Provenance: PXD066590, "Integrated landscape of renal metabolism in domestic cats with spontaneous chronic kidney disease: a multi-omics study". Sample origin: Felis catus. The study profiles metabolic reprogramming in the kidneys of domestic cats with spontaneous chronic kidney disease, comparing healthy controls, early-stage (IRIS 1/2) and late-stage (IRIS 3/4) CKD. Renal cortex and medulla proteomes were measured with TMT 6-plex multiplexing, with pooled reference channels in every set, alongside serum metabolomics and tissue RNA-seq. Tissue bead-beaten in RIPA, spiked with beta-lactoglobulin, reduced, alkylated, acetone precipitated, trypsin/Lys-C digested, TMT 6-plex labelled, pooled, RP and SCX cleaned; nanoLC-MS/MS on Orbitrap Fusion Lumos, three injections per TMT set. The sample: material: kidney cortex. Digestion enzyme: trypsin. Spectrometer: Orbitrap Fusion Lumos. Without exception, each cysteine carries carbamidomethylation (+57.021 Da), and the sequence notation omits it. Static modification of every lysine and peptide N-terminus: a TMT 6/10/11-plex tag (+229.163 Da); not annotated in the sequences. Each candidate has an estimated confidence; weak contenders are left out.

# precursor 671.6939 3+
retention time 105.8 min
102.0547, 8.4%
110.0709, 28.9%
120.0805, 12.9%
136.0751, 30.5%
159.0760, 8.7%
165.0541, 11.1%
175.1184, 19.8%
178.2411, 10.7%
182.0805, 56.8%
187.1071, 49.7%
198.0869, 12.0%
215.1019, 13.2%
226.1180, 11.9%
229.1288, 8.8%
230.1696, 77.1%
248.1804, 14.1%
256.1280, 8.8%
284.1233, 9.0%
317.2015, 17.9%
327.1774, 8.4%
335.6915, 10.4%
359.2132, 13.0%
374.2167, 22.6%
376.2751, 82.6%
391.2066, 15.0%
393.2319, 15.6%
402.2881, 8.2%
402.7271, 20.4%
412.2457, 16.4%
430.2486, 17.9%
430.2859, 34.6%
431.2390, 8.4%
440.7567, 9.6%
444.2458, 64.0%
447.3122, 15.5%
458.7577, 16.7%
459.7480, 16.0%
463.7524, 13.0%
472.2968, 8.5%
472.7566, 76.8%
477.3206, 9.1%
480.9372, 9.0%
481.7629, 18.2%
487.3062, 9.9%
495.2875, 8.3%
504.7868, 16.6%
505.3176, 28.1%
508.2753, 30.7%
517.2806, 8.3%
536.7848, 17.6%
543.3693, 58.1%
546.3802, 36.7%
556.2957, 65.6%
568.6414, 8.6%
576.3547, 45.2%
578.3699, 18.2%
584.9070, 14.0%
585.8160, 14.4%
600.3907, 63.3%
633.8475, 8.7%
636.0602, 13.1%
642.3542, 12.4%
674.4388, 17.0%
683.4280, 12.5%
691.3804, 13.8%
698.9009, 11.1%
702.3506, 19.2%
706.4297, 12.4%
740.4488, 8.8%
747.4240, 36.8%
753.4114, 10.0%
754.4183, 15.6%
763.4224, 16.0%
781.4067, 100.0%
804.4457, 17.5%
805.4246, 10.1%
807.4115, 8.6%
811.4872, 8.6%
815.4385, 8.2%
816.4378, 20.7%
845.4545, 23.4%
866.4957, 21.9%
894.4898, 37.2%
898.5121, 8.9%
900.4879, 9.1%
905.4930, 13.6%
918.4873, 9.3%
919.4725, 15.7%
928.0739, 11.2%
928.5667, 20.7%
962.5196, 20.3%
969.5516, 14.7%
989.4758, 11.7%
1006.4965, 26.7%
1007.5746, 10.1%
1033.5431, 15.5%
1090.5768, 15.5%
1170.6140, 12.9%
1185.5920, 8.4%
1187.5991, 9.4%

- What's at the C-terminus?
  Lysine, i.e. K.

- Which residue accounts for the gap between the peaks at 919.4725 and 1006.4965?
  The peaks are 87.0240 apart, matching serine (S) with residue mass 87.0320.

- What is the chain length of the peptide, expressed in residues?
  13 residues.

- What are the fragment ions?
  376.28 → y_1
505.32 → y_2
576.35 → y_3
691.38 → y_4
805.42 → y_5
919.47 → y_6
1006.50 → y_7
393.23 → b_1
556.30 → b_2
781.41 → b_4
894.49 → b_5
1007.57 → b_6
487.31 → y_2-H2O
989.48 → y_7-NH3
753.41 → a_4
866.50 → a_5
102.05 → Imm-E
136.08 → Imm-Y
230.17 → whole tag

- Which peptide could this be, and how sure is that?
  YYPQILSNNDAEK (very high, 99%)
Likely interfering peptide: EVDELTQNFQTTK, charge 3, m/z 671.03; its peaks: y_2 477.32, y_3 578.37, b_4 702.35, y_4 706.43, b_5 815.44